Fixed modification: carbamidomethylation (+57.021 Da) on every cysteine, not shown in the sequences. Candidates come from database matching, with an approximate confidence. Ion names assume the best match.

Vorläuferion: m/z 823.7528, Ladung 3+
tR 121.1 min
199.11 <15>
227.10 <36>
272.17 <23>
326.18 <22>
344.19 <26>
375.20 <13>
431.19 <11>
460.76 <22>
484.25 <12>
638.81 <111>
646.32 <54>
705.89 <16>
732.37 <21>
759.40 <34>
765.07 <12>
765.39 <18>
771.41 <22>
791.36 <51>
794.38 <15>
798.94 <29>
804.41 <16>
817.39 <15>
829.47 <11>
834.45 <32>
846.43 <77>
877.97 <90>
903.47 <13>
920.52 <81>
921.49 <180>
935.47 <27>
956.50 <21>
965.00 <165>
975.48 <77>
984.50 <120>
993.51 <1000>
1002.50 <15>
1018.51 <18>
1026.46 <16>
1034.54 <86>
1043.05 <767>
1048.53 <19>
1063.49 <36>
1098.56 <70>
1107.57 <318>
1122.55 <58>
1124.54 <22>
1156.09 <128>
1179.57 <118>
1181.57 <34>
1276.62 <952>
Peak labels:
- y18^2+, 993.51
- y19^2+, 1043.05
- y20^2+, 1107.57
- y16^2+, 921.49
- y17^2+, 965.00
- y21^2+, 1156.09
- y18-H2O^2+, 984.50
- y15^2+, 877.97
- y19-NH3^2+, 1034.54
- y7, 920.52
- y20-H2O^2+, 1098.56
- internal-PE, 227.10
- y9-NH3, 1181.57
- y14^2+, 834.45
- y13^2+, 798.94
- y2, 272.17
- y7^2+, 460.76
- y17-NH3^2+, 956.50
- y11^2+, 705.89
- internal-TP, 199.11
Shortlist:
  GTPEVGSSSASVVLYDVQHQRPR | 99%
Modifications: none | Formula: C105H169N33O36 | Bonds covered: 12 of 22 | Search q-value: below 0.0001 | Protein's organism: Toxoplasma gondii | Observed mass: 2468.237 Da

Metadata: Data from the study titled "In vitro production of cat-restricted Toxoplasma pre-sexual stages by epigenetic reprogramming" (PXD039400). Species listed for the study: Homo sapiens and Toxoplasma gondii RH. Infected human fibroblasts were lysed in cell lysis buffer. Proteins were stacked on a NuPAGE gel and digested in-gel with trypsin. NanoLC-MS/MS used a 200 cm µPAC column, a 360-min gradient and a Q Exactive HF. Sample conditions: strain: RH AP2XII-1 mAID / AP2XI-2 mAID; material: infected human foreskin fibroblast cells; genotype: AP2XII-1 and AP2XI-2 conditional double knockdown (auxin-inducible degron); treatment: indole-3-acetic acid (AP2 depletion); time: 48 h; medium: DMEM with 10% fetal bovine serum. Digestion was done with trypsin. The spectra were recorded on Q Exactive HF.